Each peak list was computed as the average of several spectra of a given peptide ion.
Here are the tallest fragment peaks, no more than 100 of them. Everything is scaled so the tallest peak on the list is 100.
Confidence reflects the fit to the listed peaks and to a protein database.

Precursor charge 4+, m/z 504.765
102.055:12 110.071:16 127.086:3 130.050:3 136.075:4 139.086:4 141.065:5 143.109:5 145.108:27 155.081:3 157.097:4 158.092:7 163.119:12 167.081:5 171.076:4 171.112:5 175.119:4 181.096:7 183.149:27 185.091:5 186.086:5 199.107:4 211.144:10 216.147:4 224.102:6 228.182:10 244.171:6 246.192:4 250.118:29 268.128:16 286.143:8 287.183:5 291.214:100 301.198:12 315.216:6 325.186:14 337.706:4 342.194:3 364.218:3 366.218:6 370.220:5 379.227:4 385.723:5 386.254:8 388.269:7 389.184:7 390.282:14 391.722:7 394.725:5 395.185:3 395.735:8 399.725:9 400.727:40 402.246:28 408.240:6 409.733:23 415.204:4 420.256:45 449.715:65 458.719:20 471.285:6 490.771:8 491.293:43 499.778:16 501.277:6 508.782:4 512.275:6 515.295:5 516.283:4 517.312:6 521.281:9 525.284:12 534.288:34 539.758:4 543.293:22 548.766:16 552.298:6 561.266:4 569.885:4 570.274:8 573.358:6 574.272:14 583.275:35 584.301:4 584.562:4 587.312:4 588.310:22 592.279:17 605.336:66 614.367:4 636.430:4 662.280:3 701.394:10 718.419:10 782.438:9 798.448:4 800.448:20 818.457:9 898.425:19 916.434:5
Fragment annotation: 291.214 (y1); 420.256 (y2); 491.293 (y3); 605.336 (y4); 718.419 (y5); 408.240 (y6++); 415.204 (b5++); 916.434 (b6); 458.719 (b6++); 402.246 (y2-H2O); 588.310 (y4-NH3); 701.394 (y5-NH3); 798.448 (y6-NH3); 399.725 (y6-NH3++); 573.358 (b3-H3PO4); 287.183 (b3-H3PO4++); 337.706 (b4-H3PO4++); 366.218 (b5-H3PO4++); 818.457 (b6-H3PO4); 898.425 (b6-H2O); 409.733 (b6-H3PO4++); 449.715 (b6-H2O++); 508.782 (b8-H3PO4++); 548.766 (b8-H2O++); 552.298 (b9-H3PO4++); 592.279 (b9-H2O++); 157.097 (internal SP-CO); 158.092 (internal NA-CO); 167.081 (internal SP-H2O); 171.112 (internal PT-CO); 181.096 (internal PT-H2O); 183.149 (internal PI-CO); 185.091 (internal SP); 186.086 (internal NA); 199.107 (internal PT); 211.144 (internal PI); 268.128 (internal SPT-H2O); 286.143 (internal SPT); 325.186 (internal PIN); 102.055 (imm(E)); 145.108 (intact tag)
Proposed peptide: [iTRAQ4plex]-K[iTRAQ4plex]SS[Phospho]TGSPTSPINAEK[iTRAQ4plex]
Chance of being right: 0.50
Close rivals: [iTRAQ4plex]-K[iTRAQ4plex]S[Phospho]STGSPTSPINAEK[iTRAQ4plex] (0.45)
Same sequence; the site is what is uncertain.
Protein: Myosin light chain kinase, smooth muscle (Mylk, Q6PDN3); Location: 1793-1807; Protein's organism: Mus musculus

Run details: Sample from Mus musculus. Fragmentation | HCD.